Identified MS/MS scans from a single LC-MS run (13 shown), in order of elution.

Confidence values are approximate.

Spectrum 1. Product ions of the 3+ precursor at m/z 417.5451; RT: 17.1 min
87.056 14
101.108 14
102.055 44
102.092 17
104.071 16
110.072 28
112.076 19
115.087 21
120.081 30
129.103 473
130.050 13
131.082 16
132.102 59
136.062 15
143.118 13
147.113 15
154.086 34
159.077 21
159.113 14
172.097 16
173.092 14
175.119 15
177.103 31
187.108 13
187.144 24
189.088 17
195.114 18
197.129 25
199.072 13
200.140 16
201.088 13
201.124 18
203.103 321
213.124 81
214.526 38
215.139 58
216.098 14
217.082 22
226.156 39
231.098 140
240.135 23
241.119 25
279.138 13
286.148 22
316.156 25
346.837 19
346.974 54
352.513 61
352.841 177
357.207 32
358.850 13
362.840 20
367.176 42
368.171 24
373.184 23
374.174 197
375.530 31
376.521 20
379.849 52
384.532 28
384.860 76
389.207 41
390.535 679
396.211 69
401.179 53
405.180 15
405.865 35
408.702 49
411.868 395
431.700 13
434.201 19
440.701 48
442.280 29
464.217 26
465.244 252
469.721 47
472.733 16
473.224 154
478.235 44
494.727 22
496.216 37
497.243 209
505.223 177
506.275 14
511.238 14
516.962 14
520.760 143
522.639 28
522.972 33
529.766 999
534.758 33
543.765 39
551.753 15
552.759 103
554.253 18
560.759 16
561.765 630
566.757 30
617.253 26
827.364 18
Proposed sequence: KESERDRAM[Oxidation]L - 99%
Mods: oxidation on M9
Monoisotopic mass: 1249.6085 Da
Mass error: +4.0 ppm
Intensity explained: 43%
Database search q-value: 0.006
Neutral mass: 1249.613 Da
Labelled peaks: 101.108 a1; 102.055 imm E; 132.102 y1; 173.092 b3^2+; 215.139 y2-CH4SO; 240.135 b2-H2O; 241.119 b2-NH3; 279.138 y2; 357.207 y6-CH4SO^2+; 373.184 int. SER; 389.207 y6^2+; 396.211 precursor-CH4SO^3+; 401.179 int. ERD; 411.868 precursor-NH3^3+; 442.280 y4-CH4SO; 465.244 y8-CH4SO^2+; 478.235 b8-NH3^2+; 497.243 y8^2+; 506.275 y4; 529.766 y9-CH4SO^2+; 551.753 b9-NH3^2+; 552.759 y9-H2O^2+; 561.765 y9^2+

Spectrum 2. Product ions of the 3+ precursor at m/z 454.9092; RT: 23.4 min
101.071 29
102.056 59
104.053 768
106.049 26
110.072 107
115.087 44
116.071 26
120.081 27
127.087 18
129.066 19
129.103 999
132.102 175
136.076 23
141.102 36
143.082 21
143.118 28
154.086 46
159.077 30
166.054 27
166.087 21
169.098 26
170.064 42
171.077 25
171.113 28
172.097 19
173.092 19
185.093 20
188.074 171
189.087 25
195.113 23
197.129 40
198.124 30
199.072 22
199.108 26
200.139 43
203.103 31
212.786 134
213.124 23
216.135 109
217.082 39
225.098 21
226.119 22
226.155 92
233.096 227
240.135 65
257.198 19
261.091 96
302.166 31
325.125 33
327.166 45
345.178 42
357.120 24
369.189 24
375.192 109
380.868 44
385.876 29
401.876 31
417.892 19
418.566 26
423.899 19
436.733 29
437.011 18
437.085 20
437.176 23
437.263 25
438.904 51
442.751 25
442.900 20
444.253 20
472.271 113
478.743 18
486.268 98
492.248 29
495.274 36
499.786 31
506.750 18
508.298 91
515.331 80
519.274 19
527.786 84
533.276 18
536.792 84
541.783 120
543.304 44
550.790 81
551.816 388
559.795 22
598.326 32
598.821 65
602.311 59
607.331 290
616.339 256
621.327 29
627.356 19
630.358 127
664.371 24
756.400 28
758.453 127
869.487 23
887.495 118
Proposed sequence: MESKEKDRQVL - 99%
Mods: none
Monoisotopic mass: 1361.6973 Da
Mass error: +6.2 ppm
Intensity explained: 42%
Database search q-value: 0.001
Neutral mass: 1361.706 Da
Labelled peaks: 101.071 imm Q; 102.056 imm E; 104.053 imm M; 132.102 y1; 233.096 a2; 261.091 b2; 327.166 int. ESK-H2O; 345.178 int. ESK; 444.253 y7^2+; 499.786 y8-NH3^2+; 508.298 y8^2+; 515.331 y4; 543.304 y9-NH3^2+; 551.816 y9^2+; 607.331 y10-H2O^2+; 616.339 y10^2+; 630.358 y5; 758.453 y6; 869.487 y7-H2O; 887.495 y7

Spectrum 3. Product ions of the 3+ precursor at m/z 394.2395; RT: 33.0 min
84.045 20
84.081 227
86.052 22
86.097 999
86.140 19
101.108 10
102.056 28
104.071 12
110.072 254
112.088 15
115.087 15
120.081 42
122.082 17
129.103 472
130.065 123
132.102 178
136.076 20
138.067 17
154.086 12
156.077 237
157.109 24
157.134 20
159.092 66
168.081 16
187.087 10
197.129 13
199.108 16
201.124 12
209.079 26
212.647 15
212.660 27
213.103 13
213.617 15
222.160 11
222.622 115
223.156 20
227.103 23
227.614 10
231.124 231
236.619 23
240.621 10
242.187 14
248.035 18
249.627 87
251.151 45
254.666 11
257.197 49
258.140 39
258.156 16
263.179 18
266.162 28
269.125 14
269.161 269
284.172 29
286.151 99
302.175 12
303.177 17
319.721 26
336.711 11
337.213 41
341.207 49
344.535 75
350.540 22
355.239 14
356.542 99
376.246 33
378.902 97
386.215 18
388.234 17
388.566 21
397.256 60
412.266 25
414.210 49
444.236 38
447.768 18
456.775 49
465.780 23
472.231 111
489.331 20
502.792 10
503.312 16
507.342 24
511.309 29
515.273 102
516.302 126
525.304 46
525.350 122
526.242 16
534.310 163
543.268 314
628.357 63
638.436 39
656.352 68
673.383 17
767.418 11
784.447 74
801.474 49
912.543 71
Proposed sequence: REWAIKKHL - 99%
Mods: none
Monoisotopic mass: 1179.6877 Da
Mass error: +7.6 ppm
Intensity explained: 59%
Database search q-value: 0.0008
Neutral mass: 1179.697 Da
Labelled peaks: 84.045 imm E-H2O; 84.081 imm K-NH3; 86.097 imm L/I; 101.108 imm K; 102.056 imm E; 110.072 imm H; 112.088 imm R-NH3; 132.102 y1; 159.092 imm W; 227.614 b3-H2O^2+; 236.619 b3^2+; 242.187 int. IK; 251.151 y2-H2O; 254.666 y4-NH3^2+; 257.197 int. KK; 258.156 a2; 263.179 y4^2+; 266.162 int. KH; 269.125 b2-NH3; 269.161 y2; 286.151 b2; 319.721 y5^2+; 355.239 y6^2+; 388.234 precursor-H2O^3+; 388.566 precursor-NH3^3+; 397.256 y3; 444.236 a3; 447.768 b7-H2O^2+; 456.775 b7^2+; 472.231 b3; 507.342 y4-H2O; 515.273 a4; 516.302 b8-H2O^2+; 525.304 b8^2+; 525.350 y4; 526.242 b4-NH3; 543.268 b4; 628.357 a5; 638.436 y5; 656.352 b5; 767.418 b6-NH3; 784.447 b6; 912.543 b7

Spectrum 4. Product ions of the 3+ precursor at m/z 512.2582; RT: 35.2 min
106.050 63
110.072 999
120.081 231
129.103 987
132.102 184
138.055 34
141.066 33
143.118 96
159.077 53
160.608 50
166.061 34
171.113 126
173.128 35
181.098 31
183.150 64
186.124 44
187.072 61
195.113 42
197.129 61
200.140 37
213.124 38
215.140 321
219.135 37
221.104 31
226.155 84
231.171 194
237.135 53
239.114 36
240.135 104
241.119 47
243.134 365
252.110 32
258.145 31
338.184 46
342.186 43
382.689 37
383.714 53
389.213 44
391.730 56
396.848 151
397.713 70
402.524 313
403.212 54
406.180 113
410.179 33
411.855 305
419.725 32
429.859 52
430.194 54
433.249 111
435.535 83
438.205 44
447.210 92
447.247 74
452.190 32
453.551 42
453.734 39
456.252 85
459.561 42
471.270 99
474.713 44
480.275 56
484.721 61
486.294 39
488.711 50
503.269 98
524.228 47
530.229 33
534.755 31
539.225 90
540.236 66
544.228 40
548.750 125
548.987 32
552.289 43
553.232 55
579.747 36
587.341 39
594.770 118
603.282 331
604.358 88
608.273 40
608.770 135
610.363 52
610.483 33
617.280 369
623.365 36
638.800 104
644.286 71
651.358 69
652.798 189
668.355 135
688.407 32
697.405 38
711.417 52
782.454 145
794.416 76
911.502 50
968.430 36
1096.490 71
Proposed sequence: KELEESHDQHAVL - 99%
Mods: none
Monoisotopic mass: 1533.7423 Da
Mass error: +6.8 ppm
Intensity explained: 27%
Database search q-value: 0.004
Neutral mass: 1533.753 Da
Labelled peaks: 110.072 imm H; 132.102 y1; 231.171 y2; 240.135 b2-H2O; 241.119 b2-NH3; 258.145 b2; 452.190 int. DQHA; 484.721 b8^2+; 540.236 b9-NH3^2+; 548.750 b9^2+; 608.273 b10-H2O^2+; 608.770 b10-NH3^2+; 617.280 b10^2+; 644.286 b11-NH3^2+; 652.798 b11^2+; 968.430 b8; 1096.490 b9
Looks chimeric with: IEATKNHVL (2+), giving 243.134 b2; 711.417 y6; 782.454 y7; 794.416 b7; 911.502 y8

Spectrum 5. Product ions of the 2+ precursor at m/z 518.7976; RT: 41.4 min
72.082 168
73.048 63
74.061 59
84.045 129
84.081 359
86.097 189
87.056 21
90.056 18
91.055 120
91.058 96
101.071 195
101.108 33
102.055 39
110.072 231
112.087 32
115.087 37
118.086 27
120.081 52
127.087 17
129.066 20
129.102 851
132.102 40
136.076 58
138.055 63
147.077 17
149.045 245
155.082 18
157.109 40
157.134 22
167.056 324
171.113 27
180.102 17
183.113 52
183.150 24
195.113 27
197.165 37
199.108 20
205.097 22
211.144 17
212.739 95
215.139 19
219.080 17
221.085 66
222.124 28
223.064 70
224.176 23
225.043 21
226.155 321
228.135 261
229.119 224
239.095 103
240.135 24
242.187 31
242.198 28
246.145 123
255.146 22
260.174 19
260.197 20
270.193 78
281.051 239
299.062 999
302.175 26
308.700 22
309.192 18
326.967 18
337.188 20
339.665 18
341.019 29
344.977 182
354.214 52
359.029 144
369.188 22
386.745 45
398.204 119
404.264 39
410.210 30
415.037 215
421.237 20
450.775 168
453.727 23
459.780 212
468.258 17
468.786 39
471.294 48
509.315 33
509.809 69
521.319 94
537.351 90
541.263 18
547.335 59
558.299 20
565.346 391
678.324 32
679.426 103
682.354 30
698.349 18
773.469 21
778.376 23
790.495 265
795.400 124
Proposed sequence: KLPTEVNHV - 90%
Mods: none
Monoisotopic mass: 1035.5713 Da
Mass error: +9.0 ppm
Intensity explained: 17%
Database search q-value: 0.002
Neutral mass: 1035.581 Da
Labelled peaks: 72.082 imm V; 74.061 imm T; 84.045 imm E-H2O; 84.081 imm K-NH3; 86.097 imm L/I; 87.056 imm N; 101.108 a1; 102.055 imm E; 110.072 imm H; 118.086 y1; 224.176 b2-H2O; 242.187 b2; 255.146 y2; 369.188 y3; 398.204 y7^2+; 468.258 y4; 698.349 y6; 778.376 y7-NH3; 795.400 y7

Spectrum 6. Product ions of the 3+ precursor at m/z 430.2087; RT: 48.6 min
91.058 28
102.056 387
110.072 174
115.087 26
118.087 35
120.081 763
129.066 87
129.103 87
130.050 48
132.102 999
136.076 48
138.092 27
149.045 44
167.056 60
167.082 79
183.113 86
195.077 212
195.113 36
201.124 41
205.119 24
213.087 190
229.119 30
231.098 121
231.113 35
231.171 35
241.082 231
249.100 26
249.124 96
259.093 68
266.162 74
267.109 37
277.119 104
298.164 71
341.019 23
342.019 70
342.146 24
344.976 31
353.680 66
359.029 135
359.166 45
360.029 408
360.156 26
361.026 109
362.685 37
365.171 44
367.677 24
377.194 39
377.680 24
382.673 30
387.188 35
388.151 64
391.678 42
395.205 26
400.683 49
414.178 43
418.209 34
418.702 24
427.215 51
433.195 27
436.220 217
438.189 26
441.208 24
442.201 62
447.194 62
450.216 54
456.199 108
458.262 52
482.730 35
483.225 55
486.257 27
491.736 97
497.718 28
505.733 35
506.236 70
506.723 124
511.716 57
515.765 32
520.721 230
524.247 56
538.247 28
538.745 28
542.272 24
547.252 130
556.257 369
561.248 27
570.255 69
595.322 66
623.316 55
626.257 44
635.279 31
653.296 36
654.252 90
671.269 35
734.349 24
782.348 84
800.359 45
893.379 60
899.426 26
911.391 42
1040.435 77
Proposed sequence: EEFEHKEEVL - 90%
Mods: none
Monoisotopic mass: 1287.5983 Da
Mass error: +4.6 ppm
Intensity explained: 50%
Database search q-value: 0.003
Neutral mass: 1287.604 Da
Labelled peaks: 102.056 a1; 110.072 imm H; 120.081 imm F; 132.102 y1; 201.124 int. EV-CO; 229.119 int. EV; 231.098 a2; 231.171 y2; 241.082 b2-H2O; 249.100 int. EH-H2O; 249.124 int. EF-CO; 259.093 b2; 266.162 int. HK; 267.109 int. EH; 277.119 int. EF; 377.194 int. EHK-H2O; 387.188 int. KEE; 388.151 b3-H2O; 391.678 b6-H2O^2+; 395.205 int. EHK; 400.683 b6^2+; 414.178 int. FEH; 456.199 b7-H2O^2+; 486.257 int. KEEV; 515.765 y8^2+; 520.721 b8-H2O^2+; 524.247 int. EHKE; 542.272 int. FEHK; 570.255 b9-H2O^2+; 654.252 b5-H2O; 782.348 b6-H2O; 800.359 b6; 911.391 b7-H2O; 1040.435 b8-H2O

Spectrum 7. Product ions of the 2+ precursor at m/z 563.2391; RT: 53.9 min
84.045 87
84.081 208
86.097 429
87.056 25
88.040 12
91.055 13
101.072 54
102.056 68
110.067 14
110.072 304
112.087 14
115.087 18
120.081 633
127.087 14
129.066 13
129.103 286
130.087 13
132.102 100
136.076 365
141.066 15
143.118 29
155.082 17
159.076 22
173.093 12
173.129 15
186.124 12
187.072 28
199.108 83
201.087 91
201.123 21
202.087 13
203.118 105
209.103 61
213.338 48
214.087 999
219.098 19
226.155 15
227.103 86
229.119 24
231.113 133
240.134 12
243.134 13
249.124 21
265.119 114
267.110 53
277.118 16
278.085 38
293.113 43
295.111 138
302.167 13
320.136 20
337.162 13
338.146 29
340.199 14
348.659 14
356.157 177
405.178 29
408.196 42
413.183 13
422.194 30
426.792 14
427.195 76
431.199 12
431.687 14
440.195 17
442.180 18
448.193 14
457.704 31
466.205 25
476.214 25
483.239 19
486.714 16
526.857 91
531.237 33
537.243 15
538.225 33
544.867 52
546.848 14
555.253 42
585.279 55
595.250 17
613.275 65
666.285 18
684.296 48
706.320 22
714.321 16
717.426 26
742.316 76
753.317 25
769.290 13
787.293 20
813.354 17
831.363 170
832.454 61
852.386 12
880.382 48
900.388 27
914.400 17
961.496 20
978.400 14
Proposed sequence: FM[Oxidation]FEQAHEA - 99%
Mods: oxidation on M2
Monoisotopic mass: 1124.4597 Da
Mass error: +3.5 ppm
Intensity explained: 35%
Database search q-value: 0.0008
Neutral mass: 1124.464 Da
Labelled peaks: 84.045 imm E-H2O; 101.072 imm Q; 102.056 imm E; 110.072 imm H; 120.081 imm F; 201.087 y2-H2O; 219.098 y2; 231.113 b2-CH4SO; 295.111 b2; 337.162 int. QAH; 338.146 y3-H2O; 356.157 y3; 405.178 int. FEQ; 427.195 y4; 442.180 b3; 466.205 int. EQAH; 476.214 int. FEQA; 531.237 precursor-CH4SO^2+; 537.243 y5-H2O; 538.225 y5-NH3; 555.253 y5; 666.285 y6-H2O; 684.296 y6; 706.320 b6-CH4SO; 813.354 y7-H2O; 831.363 y7; 914.400 y8-CH4SO; 978.400 y8
Looks chimeric with: YEDQRSTIL (2+), giving 132.102 y1; 293.113 b2; 717.426 y6; 832.454 y7; 880.382 b7; 961.496 y8

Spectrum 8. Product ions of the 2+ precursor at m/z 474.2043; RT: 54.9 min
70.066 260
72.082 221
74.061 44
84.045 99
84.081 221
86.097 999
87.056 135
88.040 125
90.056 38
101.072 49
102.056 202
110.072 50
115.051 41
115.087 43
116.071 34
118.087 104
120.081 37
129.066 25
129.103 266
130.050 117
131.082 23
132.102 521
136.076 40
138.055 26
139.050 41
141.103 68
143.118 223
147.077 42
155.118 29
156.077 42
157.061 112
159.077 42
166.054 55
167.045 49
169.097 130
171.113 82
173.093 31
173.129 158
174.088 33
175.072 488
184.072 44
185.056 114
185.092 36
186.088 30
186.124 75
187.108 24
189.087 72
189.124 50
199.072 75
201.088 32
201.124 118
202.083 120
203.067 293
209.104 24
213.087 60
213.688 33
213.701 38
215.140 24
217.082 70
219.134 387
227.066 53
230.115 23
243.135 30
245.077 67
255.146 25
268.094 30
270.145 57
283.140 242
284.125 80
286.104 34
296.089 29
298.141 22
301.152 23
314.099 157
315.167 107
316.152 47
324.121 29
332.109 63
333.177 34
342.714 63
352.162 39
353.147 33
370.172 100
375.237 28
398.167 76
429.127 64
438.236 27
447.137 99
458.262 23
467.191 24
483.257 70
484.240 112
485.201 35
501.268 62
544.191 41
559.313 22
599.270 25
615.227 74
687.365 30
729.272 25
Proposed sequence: DSEDPANSL - 99%
Mods: none
Monoisotopic mass: 946.3880 Da
Mass error: +6.4 ppm
Intensity explained: 65%
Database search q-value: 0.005
Neutral mass: 946.394 Da
Labelled peaks: 70.066 imm P; 84.045 imm E-H2O; 86.097 imm L/I; 87.056 imm N; 88.040 a1; 102.056 imm E; 132.102 y1; 141.103 int. PA-CO; 169.097 int. PA; 174.088 int. NS-CO; 175.072 a2; 184.072 int. NS-H2O; 185.056 b2-H2O; 185.092 int. DP-CO; 186.088 int. AN; 189.087 int. SE-CO; 199.072 int. SE-H2O; 201.124 y2-H2O; 202.083 int. NS; 203.067 b2; 213.087 int. DP; 217.082 int. SE; 219.134 y2; 227.066 int. ED-H2O; 245.077 int. ED; 283.140 int. PAN; 284.125 int. DPA; 314.099 b3-H2O; 315.167 y3-H2O; 316.152 y3-NH3; 332.109 b3; 333.177 y3; 370.172 int. PANS; 398.167 int. DPAN; 429.127 b4-H2O; 447.137 b4; 483.257 y5-H2O; 484.240 y5-NH3; 501.268 y5; 544.191 b5; 599.270 y6-NH3; 615.227 b6; 729.272 b7

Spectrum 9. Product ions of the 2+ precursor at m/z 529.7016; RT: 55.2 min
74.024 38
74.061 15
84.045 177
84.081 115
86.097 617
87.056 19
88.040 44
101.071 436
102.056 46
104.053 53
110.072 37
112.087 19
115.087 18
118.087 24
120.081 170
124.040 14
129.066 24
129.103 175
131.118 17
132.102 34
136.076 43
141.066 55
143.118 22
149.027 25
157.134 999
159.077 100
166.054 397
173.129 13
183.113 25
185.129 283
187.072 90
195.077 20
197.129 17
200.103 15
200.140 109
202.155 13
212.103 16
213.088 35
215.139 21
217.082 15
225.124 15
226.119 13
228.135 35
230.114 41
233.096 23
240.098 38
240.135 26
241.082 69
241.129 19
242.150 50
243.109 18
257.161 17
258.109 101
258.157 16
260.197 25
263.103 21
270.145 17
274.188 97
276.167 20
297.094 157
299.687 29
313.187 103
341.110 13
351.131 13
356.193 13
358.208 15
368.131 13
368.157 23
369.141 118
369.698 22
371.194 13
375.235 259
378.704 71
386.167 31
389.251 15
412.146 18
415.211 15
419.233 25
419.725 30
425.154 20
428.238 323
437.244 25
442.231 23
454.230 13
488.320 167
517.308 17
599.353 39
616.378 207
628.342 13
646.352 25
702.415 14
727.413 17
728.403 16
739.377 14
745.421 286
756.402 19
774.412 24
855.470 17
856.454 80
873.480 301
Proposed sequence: GEFDNAGAMM[Oxidation] - 90%
Mods: oxidation on M10
Monoisotopic mass: 1057.3845 Da
Mass error: +3.9 ppm
Intensity explained: 17%
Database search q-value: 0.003
Neutral mass: 1057.389 Da
Labelled peaks: 84.045 imm E-H2O; 87.056 imm N; 88.040 imm D; 102.056 imm E; 104.053 imm M; 120.081 imm F; 159.077 a2; 166.054 y1; 187.072 b2; 233.096 y2-CH4SO; 297.094 y2; 368.131 y3; 425.154 y4

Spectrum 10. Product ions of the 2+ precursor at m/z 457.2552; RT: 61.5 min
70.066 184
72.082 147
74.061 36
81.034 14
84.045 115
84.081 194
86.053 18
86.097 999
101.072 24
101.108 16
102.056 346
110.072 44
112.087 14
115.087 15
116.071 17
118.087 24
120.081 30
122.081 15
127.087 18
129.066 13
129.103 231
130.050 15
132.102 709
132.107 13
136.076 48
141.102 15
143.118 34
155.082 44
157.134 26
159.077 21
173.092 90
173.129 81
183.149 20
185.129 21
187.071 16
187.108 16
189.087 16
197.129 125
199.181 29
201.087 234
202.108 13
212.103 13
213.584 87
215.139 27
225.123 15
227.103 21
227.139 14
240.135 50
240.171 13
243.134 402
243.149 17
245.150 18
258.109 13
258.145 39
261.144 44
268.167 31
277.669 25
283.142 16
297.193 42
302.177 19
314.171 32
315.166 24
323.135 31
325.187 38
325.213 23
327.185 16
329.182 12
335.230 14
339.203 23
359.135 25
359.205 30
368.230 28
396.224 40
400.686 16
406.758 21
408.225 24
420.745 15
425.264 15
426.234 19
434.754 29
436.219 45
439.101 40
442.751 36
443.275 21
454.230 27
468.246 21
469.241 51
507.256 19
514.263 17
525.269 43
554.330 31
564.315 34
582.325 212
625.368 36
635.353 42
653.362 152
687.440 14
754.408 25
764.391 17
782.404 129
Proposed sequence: KEGPGLAEL - 99%
Mods: none
Monoisotopic mass: 912.4916 Da
Mass error: +4.6 ppm
Intensity explained: 69%
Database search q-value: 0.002
Neutral mass: 912.496 Da
Labelled peaks: 70.066 imm P; 84.045 imm E-H2O; 84.081 imm K-NH3; 86.097 imm L/I; 101.108 a1; 102.056 imm E; 127.087 int. GP-CO; 132.102 y1; 155.082 int. GP; 157.134 int. LA-CO; 159.077 int. EG-CO; 173.092 int. AE-CO; 185.129 int. LA; 187.071 int. EG; 201.087 int. AE; 212.103 int. GPG; 240.135 b2-H2O; 243.134 y2-H2O; 258.145 b2; 261.144 y2; 268.167 int. PGL; 314.171 y3-H2O; 315.166 b3; 325.187 int. GPGL; 327.185 b7^2+; 339.203 int. PGLA; 468.246 int. PGLAE; 469.241 b5; 554.330 a6; 564.315 b6-H2O; 582.325 b6; 625.368 a7; 635.353 b7-H2O; 653.362 b7; 754.408 a8; 764.391 b8-H2O; 782.404 b8

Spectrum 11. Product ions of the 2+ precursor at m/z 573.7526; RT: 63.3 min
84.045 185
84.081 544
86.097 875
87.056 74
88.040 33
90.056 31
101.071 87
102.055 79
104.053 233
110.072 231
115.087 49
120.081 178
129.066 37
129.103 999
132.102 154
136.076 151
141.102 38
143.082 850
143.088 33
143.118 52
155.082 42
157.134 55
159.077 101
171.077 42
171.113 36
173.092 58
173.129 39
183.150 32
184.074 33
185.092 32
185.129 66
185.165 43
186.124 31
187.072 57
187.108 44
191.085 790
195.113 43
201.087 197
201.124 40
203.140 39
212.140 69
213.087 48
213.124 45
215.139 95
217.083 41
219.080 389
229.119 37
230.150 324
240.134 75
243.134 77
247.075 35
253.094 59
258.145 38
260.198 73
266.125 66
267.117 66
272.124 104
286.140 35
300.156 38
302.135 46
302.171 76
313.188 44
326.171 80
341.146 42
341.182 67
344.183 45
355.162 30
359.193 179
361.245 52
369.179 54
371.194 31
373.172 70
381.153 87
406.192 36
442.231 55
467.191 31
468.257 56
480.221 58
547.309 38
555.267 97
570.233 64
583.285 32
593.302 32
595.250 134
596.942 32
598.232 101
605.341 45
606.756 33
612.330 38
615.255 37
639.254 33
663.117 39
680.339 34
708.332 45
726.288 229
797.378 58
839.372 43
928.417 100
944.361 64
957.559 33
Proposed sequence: SMMDVDHQIA - 99%
Mods: none
Monoisotopic mass: 1145.4845 Da
Mass error: +5.3 ppm
Intensity explained: 32%
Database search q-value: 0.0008
Neutral mass: 1145.491 Da
Labelled peaks: 84.045 imm Q-NH3; 86.097 imm L/I; 88.040 imm D; 90.056 y1; 101.071 imm Q; 104.053 imm M; 110.072 imm H; 185.129 y2-H2O; 191.085 a2; 203.140 y2; 219.080 b2; 313.188 y3-H2O; 381.153 int. DHQ; 467.191 int. DVDH; 468.257 y4; 480.221 int. VDHQ; 583.285 y5; 797.378 y7; 928.417 y8; 944.361 b8

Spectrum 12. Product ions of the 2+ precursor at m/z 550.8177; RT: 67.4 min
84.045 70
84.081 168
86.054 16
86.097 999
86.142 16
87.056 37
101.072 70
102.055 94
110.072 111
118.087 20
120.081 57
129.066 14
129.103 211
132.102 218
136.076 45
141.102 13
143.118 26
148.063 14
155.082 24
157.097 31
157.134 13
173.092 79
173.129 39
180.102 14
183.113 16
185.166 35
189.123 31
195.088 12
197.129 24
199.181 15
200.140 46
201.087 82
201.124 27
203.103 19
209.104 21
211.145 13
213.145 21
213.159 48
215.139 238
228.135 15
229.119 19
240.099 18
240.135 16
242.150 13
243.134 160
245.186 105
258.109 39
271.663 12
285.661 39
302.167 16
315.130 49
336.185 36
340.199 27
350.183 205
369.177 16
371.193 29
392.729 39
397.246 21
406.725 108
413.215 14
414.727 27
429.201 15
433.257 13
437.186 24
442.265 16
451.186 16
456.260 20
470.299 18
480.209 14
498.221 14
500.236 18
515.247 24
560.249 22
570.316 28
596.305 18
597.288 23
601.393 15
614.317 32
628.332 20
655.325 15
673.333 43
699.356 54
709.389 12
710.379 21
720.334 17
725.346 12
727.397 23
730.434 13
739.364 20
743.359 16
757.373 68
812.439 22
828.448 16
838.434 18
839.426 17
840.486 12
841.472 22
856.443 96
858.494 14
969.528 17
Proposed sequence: LEQEKEVLL - 99%
Mods: none
Monoisotopic mass: 1099.6125 Da
Mass error: +7.6 ppm
Intensity explained: 55%
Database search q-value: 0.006
Neutral mass: 1099.621 Da
Labelled peaks: 84.045 imm E-H2O; 84.081 imm K-NH3; 86.097 imm L/I; 101.072 imm Q; 102.055 imm E; 132.102 y1; 185.166 int. VL-CO; 201.124 int. EV-CO; 213.159 int. VL; 215.139 a2; 229.119 int. EV; 240.099 int. EQ-H2O; 243.134 b2; 245.186 y2; 258.109 int. EQ; 371.193 b3; 470.299 int. KEVL; 500.236 b4; 515.247 int. EQEK; 601.393 y5; 628.332 b5; 730.434 y6; 739.364 b6-H2O; 757.373 b6; 828.448 a7; 838.434 b7-H2O; 840.486 y7-H2O; 841.472 y7-NH3; 856.443 b7; 858.494 y7; 969.528 b8

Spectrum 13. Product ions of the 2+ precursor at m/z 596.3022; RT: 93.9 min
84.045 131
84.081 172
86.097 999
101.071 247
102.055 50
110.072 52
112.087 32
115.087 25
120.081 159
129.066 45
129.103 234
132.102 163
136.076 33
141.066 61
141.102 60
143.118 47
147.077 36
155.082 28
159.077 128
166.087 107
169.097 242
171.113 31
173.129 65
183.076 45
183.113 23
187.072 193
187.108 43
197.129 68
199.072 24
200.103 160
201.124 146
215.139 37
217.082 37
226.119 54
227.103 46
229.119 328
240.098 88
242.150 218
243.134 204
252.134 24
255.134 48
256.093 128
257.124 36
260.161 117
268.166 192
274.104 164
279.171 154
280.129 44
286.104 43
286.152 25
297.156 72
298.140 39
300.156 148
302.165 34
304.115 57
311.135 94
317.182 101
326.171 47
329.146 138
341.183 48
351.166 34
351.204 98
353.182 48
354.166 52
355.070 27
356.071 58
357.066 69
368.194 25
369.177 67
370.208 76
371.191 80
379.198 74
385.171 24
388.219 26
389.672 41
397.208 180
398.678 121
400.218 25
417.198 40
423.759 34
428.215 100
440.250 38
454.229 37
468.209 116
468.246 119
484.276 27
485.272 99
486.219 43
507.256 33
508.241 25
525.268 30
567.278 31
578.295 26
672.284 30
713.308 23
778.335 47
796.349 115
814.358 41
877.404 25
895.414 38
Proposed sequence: QEAPESATVIF - 98%
Mods: none
Monoisotopic mass: 1190.5819 Da
Mass error: +6.6 ppm
Intensity explained: 29%
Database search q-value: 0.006
Neutral mass: 1190.590 Da
Labelled peaks: 84.045 imm E-H2O; 86.097 imm L/I; 101.071 a1; 102.055 imm E; 120.081 imm F; 166.087 y1; 240.098 b2-H2O; 279.171 y2; 280.129 int. EAP-H2O; 298.140 int. EAP; 311.135 b3-H2O; 329.146 b3; 385.171 int. APES; 486.219 int. PESAT; 713.308 b7; 796.349 b8-H2O; 814.358 b8; 895.414 b9-H2O

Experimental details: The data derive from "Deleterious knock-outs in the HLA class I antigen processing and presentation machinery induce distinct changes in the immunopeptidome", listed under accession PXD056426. The analysed material came from Homo sapiens. Experimental condition: strain: HAP1; material: cultured cells; extract: HLA class I immunopeptides (W6/32 immunoprecipitation). The workflow contained no protease digestion step. Peptides were fragmented with HCD and the spectra were recorded on Q Exactive HF.